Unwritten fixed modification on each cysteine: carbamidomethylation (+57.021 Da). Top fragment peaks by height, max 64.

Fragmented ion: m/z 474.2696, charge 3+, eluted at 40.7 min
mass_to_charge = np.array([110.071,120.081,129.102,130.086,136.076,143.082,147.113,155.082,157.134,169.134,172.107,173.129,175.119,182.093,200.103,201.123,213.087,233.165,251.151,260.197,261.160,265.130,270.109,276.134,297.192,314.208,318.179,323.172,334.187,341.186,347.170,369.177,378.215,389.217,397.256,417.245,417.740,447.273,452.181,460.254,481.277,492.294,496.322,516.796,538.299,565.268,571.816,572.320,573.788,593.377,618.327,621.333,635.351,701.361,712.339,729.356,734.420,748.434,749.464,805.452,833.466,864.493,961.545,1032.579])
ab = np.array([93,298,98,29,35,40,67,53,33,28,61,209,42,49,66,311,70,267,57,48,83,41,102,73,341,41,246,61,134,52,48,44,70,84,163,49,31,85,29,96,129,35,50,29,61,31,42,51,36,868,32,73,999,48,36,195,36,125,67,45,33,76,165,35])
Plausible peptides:
- LFQAPDGVPVHLK: 99%
Mass error: -0.3 ppm
Bond coverage: 11 of 12
Neutral mass: 1419.787 Da
Order not fixed by the main ion series: L1-F2
Assignments:
ion	m/z
imm. H	110.071
imm. F	120.081
y1-H2O	129.102
y1-NH3	130.086
y1	147.113
internal QA-CO	172.107
internal QA	200.103
internal PD	213.087
a2	233.165
internal HL	251.151
y2	260.197
b2	261.160
internal PDG	270.109
internal FQ	276.134
y5(2+)	297.192
internal PVH	334.187
internal FQA	347.170
internal PDGV	369.177
b3	389.217
y3	397.256
internal PVHL	447.273
b4	460.254
y9(2+)	481.277
y4	496.322
y10(2+)	516.796
y11-H2O(2+)	571.816
y11-H2O(2+) 13C	572.320
y5	593.377
a7	701.361
b7-NH3	712.339
b7	729.356
y7	749.464
y8	864.493
y9	961.545
y10	1032.579

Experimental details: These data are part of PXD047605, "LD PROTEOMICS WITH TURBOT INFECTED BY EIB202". The sample was prepared from Scophthalmus maximus. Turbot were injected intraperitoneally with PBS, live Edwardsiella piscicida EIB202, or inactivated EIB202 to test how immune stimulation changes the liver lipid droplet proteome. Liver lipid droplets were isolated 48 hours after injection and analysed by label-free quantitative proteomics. Enzyme used for proteolysis: trypsin. Acquired on Q Exactive HF with HCD.